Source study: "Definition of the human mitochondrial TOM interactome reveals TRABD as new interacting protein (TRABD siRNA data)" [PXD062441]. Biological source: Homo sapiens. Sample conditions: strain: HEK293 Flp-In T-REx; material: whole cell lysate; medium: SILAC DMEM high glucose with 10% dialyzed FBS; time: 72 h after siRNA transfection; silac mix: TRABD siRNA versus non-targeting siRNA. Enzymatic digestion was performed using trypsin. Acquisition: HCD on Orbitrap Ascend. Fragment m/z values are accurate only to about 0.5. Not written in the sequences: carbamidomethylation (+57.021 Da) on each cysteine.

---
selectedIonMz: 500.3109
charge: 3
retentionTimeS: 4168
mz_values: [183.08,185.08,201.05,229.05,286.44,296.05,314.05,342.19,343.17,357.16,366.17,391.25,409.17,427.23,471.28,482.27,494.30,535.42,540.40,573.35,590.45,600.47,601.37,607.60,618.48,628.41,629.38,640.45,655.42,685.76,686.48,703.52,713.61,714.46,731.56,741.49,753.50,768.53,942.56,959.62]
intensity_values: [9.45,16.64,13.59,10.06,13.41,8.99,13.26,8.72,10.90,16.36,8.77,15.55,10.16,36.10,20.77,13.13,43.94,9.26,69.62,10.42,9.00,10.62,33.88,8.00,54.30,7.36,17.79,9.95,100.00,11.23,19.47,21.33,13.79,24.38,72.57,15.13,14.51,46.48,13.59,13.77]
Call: QLR[Label:13C(6)15N(4)]PLLLDLLER[Label:13C(6)15N(4)] (confidence 99%)
Formula: C55[13C]12H119N11[15N]8O18
Share of listed intensity explained: 65%
Bond coverage: 7 of 11
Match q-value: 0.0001
Neutral mass: 1497.911 Da
Stretches of unproven order: Q1-L2, R3-L5, L10-E11
What each peak is: 185.08 y1+, 366.17 b6++, 391.25 b3-NH3+, 427.23 y3+, 494.30 p-H2O+++, 540.40 y4+, 590.45 a5+, 600.47 b5-H2O+, 601.37 b5-NH3+, 618.48 b5+, 629.38 y10++, 655.42 y5+, 714.46 b6-NH3+, 731.56 b6+, 768.53 y6+, 959.62 b8+